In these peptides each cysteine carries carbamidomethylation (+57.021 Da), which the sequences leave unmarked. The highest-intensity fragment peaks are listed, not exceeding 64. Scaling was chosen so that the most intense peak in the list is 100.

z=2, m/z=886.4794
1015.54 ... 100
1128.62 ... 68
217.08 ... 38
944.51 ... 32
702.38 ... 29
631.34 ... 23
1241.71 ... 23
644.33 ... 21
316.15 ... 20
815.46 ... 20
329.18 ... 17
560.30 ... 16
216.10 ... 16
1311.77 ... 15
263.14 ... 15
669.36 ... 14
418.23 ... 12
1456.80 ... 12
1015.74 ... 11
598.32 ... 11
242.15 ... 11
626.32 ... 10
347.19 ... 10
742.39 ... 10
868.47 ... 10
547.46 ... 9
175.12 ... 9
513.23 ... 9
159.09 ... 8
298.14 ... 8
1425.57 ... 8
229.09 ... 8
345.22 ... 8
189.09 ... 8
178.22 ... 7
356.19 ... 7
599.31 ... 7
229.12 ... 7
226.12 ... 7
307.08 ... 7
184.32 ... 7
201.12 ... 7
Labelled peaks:
189.09  a2
201.12  int EV-CO
216.10  int SQ
217.08  b2
229.12  int EV
242.15  int QL
298.14  b3-H2O
316.15  b3
329.18  y3-H2O
347.19  y3
418.23  y4
513.23  b5-H2O
560.30  y6
626.32  b6-H2O
631.34  y7
644.33  b6
702.38  y8
815.46  y9
944.51  y10
1015.54  y11
1128.62  y12
1241.71  y13
1456.80  y15
Putative peptide: SEVSQLIAELAAAAAAEK
Estimated confidence: confident
Alternative assignments: none
PTMs: none; Molecular formula: C76H130N20O28; Theoretical neutral mass: 1770.9363 Da; Intensity explained: 74%; Bonds covered: 12 of 17; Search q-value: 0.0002

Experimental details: The specimen is from Nicotiana benthamiana. The study asks how TOR kinase regulates the chloroplast ppGpp synthase RSH3. Proteomic runs in Nicotiana benthamiana leaves test proximity labelling of proteins by TurboID-LST8 against a TurboID-YFP control (with or without co-expressed RSH3-GFP, 30 min or 2 h biotin). They also map phosphosites on immunoprecipitated RSH3 N-terminal region-GFP after TOR inhibition with AZD-8055 or a mock control. Conditions of this sample: material: leaf; treatment: biotin labelling; time: 30 min; extract: streptavidin enrichment of biotinylated proteins. Enzymatic digestion was performed using trypsin. Data were collected with HCD fragmentation on Q Exactive.